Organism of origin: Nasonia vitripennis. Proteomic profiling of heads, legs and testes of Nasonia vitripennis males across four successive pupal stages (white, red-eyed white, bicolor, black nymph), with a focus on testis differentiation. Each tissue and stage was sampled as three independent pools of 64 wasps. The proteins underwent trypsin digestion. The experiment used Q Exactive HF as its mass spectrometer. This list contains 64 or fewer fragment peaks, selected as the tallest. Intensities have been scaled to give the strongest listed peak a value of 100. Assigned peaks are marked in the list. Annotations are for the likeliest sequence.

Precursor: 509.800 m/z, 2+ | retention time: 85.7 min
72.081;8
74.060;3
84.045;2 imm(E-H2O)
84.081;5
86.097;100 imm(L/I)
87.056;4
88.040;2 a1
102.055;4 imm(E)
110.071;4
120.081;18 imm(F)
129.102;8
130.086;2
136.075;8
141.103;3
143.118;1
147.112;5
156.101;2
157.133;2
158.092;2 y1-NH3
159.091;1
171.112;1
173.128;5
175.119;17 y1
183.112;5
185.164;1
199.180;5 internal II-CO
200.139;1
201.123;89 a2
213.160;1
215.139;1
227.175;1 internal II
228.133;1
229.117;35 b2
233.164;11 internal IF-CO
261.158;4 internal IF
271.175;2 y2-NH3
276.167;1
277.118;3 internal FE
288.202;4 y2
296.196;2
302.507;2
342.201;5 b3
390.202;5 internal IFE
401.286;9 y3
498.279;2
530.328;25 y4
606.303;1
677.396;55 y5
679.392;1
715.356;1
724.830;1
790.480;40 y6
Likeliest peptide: DIIFEILR, 0.99
Theoretical neutral mass: 1017.5859 Da | Cleavages seen: 6 of 7